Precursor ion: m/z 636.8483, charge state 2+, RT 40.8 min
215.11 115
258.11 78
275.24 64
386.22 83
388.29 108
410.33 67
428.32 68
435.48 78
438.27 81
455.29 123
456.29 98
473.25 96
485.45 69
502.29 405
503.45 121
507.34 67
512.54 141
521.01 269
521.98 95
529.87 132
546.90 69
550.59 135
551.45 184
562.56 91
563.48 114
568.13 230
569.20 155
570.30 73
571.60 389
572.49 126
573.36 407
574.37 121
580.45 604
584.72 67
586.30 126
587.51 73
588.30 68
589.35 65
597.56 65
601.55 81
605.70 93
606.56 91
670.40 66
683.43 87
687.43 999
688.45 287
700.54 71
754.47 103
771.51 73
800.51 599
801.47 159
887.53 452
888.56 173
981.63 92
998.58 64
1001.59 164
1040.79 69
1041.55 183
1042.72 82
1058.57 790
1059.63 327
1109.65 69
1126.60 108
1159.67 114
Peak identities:
687.43,y6
1058.57,y10
580.45,y11++
800.51,y7
887.53,y8
573.36,y5
502.29,y4
1059.63,y10 iso1
688.45,y6 iso1
1041.55,y10-NH3
888.56,y8 iso1
1001.59,y9
801.47,y7 iso1
529.87,y10++
586.30,b6
455.29,b5-H2O
503.45,y4 iso1
574.37,y5 iso1
215.11,b2
1159.67,y11
1126.60,b11
388.29,y3
754.47,b8-NH3
473.25,b5
683.43,b7-NH3
386.22,b4
1042.72,y10-NH3 iso1
258.11,y2-NH3
771.51,b8
700.54,b7
1109.65,b11-NH3
485.45,y4-NH3
670.40,y6-NH3
275.24,y2
998.58,b10
Proposed peptides:
* ITGNSLNANLQK (confident, 99%)
Formula: C53H93N17O19 | Calculated monoisotopic mass: 1271.6834 Da | Mass error: -1.0 ppm | Bonds covered: 11 of 11 | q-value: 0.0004 | Protein match: Uncharacterized protein (mhp366, Q600T8) | Residues: 286-297

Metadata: Species in the dataset: Mesomycoplasma hyopneumoniae 232 and Mycoplasma feriruminatoris. Recorded for this sample: strain: 232; material: cells; medium: Hayflick medium without glucose with 0.5% sodium pyruvate; time: 48 h growth. The proteins underwent trypsin digestion. Spectra were acquired by CID fragmentation; the instrument was LTQ Orbitrap Velos. The fragment scans are low resolution (about ±0.5 m/z).